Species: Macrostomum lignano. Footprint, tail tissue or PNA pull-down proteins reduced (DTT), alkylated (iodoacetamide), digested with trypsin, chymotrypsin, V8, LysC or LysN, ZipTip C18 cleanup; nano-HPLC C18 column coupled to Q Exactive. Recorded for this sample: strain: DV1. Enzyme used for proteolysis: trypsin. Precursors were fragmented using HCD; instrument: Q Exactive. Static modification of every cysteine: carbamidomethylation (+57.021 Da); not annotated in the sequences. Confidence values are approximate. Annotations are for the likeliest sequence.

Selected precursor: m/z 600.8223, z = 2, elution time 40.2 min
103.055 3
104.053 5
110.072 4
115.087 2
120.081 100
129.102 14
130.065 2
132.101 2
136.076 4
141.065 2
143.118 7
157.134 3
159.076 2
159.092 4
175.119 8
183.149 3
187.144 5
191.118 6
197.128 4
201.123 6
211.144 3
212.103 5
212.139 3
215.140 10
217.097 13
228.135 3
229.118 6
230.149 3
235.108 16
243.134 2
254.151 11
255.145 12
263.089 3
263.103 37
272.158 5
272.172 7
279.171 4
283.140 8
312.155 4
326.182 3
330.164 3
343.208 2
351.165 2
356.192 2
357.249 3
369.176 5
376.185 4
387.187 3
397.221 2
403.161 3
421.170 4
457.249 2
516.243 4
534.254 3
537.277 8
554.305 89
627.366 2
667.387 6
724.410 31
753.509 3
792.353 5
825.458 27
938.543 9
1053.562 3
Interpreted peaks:
mz,ion
175.119,y1 +R
272.172,y2 +P
343.208,y3 +A
457.249,y4 +N
554.305,y5 +P
667.387,y6 +I
724.410,y7 +G
825.458,y8 +T
938.543,y9 +L
1053.562,y10 +D
263.103,b2 +FD
376.185,b3 +L
534.254,b5 +TG
255.145,y2-NH3
326.182,y3-NH3
537.277,y5-NH3
516.243,b5-H2O
235.108,a2
141.065,internal-TG-H2O
159.076,internal-TG
183.149,internal-IP-CO
187.144,internal-LT-CO
197.128,internal-LT-H2O
201.123,internal-DL-CO
211.144,internal-IP
212.103,internal-PN
215.140,internal-LT
229.118,internal-DL
254.151,internal-LTG-H2O
272.158,internal-LTG
283.140,internal-PNA
312.155,internal-DLT-H2O
330.164,internal-DLT
387.187,internal-DLTG
120.081,immonium F
Candidate: FDLTGIPNAPR, 99%
Molecular formula: C54H85N15O16
Monoisotopic mass: 1199.6299 Da
Precursor mass error: +0.1 ppm
Intensity explained: 80%
Bonds covered: 10 of 10
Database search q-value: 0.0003
Neutral mass: 1199.630 Da
Residues the ladder does not order: none